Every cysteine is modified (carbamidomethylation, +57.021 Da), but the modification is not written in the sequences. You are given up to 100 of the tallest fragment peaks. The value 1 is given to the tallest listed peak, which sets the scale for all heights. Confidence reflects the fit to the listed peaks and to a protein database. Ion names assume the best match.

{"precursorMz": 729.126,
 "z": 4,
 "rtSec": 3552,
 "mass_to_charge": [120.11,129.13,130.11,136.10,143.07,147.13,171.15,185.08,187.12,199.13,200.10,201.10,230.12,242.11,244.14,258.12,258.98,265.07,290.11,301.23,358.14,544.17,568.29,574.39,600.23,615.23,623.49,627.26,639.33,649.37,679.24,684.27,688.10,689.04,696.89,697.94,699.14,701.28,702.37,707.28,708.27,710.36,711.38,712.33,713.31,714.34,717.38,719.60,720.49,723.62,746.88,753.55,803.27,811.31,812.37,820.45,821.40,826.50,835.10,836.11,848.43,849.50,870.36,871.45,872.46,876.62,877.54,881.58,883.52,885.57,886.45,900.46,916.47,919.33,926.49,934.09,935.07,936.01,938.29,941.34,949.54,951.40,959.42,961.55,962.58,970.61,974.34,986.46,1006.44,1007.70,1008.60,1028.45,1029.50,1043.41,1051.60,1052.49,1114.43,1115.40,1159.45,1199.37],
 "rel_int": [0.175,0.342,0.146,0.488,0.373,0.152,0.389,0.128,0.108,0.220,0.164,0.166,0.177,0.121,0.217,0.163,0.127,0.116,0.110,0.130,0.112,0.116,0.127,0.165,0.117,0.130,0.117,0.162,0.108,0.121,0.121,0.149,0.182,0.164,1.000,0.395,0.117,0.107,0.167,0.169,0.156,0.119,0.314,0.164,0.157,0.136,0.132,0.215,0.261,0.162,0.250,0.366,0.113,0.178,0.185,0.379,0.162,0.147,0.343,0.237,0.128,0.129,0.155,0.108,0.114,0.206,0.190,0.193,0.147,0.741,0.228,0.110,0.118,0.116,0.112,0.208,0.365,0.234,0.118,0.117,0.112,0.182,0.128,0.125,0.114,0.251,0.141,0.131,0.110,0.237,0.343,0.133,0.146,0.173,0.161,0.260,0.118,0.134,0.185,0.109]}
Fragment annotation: 696.89: y12^2 | 885.57: y15^2 | 136.10: imm(Y) | 171.15: a2 | 753.55: y13^2 | 935.07: y16^2 | 835.10: y14^2 | 129.13: y1-H2O | 1052.49: y9 | 970.61: y17^2 | 199.13: b2 | 811.31: b8 | 147.13: y1 | 974.34: b9 | 848.43: y7-H2O | 710.36: y6 | 544.17: b5
Sequences that fit:
* VVEESPGIYAVTYIPNEEGRHNVNVK - 99%
Theoretical neutral mass: 2912.4668 Da | Matched intensity: 29% | Backbone bonds with an ion: 12 of 25 | Protein: Calponin-homology (CH) domain-containing protein (A0A913WYH0) | Location: 1587-1612 | Taxon: Exaiptasia diaphana | Observed mass: 2912.475 Da | Residues the ladder does not order: E3-S5, P6-I8, P15-E17, E18-R20, H21-V25

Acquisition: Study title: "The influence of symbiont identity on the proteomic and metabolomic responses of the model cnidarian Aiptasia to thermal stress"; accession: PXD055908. The sample under study is from Exaiptasia diaphana. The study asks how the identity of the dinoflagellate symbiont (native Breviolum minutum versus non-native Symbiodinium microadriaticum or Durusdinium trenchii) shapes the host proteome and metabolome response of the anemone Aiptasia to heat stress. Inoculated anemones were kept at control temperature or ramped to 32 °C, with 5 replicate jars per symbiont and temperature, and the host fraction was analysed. Sample conditions: material: host tissue fraction (symbionts removed). enzyme=trypsin. Mass spectrometer Orbitrap Fusion Lumos, fragmentation HCD. Fragment m/z values are accurate only to about 0.5.